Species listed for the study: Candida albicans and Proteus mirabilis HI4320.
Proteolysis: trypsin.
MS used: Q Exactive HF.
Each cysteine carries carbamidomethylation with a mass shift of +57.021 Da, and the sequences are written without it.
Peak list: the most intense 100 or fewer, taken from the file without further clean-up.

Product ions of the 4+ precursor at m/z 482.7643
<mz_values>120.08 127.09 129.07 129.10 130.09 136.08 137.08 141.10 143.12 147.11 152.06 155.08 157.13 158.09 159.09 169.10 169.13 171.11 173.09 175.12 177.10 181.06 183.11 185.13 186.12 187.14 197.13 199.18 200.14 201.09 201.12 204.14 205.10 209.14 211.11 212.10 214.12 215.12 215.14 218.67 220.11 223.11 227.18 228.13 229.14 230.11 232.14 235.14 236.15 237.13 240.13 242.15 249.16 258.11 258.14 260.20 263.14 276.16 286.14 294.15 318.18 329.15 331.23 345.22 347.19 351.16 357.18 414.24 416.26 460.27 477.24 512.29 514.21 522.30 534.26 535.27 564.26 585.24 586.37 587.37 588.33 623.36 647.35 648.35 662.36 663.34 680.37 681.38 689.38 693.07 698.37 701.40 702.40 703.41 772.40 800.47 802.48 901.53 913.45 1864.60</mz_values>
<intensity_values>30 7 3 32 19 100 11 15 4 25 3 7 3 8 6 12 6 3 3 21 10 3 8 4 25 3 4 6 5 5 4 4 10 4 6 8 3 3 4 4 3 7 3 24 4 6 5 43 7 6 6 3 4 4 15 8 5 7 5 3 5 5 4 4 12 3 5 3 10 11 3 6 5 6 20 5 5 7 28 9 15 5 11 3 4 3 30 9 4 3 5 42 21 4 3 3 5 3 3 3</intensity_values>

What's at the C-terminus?
That is lysine (K).

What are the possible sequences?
{"INVPNNTHHVLTQLAEK": "99%"}

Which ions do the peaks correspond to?
129.10 (y1-H2O); 147.11 (y1); 228.13 (b2); 130.09 (y1-NH3); 258.14 (y2-H2O); 588.33 (y5); 347.19 (y3); 460.27 (y4); 276.16 (y2); 211.11 (b2-NH3); 200.14 (a2); 802.48 (y7); 662.36 (b12-NH3(2+)); 229.14 (b2 13C); 689.38 (y6); 901.53 (y8)
Another precursor seems to contribute: YVDGIALGR/2 at m/z 482.27, with 175.12 (y1); 232.14 (y2); 263.14 (b2); 345.22 (y3); 416.26 (y4); 586.37 (y6); 800.47 (y8)